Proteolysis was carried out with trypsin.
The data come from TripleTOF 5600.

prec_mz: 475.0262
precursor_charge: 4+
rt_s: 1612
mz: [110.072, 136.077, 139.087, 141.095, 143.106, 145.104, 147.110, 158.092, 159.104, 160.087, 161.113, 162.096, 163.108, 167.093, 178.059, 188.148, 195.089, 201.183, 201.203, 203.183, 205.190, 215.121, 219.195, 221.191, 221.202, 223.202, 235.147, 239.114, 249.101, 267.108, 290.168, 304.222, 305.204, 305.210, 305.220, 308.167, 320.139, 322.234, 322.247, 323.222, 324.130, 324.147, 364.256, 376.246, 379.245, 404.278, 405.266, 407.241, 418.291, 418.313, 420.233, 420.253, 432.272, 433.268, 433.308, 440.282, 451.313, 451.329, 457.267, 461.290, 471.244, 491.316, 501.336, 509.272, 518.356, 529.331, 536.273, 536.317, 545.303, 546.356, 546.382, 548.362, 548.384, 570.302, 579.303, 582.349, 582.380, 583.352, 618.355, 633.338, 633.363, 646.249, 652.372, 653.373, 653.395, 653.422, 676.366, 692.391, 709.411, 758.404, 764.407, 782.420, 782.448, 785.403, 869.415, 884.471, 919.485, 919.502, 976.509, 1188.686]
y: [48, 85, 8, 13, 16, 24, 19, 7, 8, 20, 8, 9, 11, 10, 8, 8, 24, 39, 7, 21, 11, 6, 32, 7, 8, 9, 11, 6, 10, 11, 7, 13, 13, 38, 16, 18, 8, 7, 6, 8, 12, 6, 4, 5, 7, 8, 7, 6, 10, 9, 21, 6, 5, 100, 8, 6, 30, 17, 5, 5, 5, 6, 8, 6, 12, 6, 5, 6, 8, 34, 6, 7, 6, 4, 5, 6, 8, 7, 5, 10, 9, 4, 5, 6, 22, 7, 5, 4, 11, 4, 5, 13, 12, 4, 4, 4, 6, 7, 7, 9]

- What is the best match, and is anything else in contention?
  1. (itraq8)-QLYVLGHEAMK(itraq8)	almost certain, 99%

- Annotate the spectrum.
  433.268 (b1); 136.077 (Imm-Y); 110.072 (Imm-H); 305.210 (cleaved tag); 546.356 (b2); 451.313 (y1); 653.395 (y3); 518.356 (a2); 324.130 (int. GHE); 782.448 (y4); 709.411 (b3); 1188.686 (y8); 433.308 (y1-H2O); 545.303 (y7++); 919.502 (y5); 976.509 (y6); 582.349 (y2); 407.241 (int. VLGH); 529.331 (b2-NH3); 676.366 (y9++); 692.391 (b3-NH3)

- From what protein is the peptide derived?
  Ubiquitin-like modifier-activating enzyme 1 Y (Uba1y, P31254), residues 57 to 67; it is shared, with other genes numbering 2.

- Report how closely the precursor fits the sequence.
  Error in ppm: +0.2 (calculated m/z 475.0261).